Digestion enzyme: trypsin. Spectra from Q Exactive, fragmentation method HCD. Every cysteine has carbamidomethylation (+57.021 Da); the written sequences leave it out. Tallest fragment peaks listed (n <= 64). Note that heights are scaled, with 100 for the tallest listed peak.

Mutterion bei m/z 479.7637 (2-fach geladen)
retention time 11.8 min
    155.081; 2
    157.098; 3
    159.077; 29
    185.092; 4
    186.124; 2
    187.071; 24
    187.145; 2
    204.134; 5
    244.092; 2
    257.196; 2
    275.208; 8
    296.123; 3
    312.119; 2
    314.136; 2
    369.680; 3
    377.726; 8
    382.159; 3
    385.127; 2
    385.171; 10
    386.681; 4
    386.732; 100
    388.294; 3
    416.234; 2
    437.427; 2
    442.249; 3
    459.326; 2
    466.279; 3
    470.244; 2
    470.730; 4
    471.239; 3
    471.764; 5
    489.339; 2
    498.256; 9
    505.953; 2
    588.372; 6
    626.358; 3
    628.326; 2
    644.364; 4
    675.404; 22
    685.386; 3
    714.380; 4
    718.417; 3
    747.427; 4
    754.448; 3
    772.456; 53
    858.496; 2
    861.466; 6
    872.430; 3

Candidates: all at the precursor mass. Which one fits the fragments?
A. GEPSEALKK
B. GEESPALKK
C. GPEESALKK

The answer is A.

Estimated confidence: 99%
Fragment assignments: y7++ = 386.732, y7 = 772.456, a2 = 159.077, b2 = 187.071, y6 = 675.404, int(PSEA) = 385.171, int(PSEAL) = 498.256, y7-H2O++ = 377.726, y2 = 275.208, y5 = 588.372, int(PS) = 185.092, int(PS-CO) = 157.098, y3 = 388.294, y8-H2O++ = 442.249, y7-H2O = 754.448, int(EPS-H2O) = 296.123, y4 = 459.326, y2-H2O = 257.196, int(EPS) = 314.136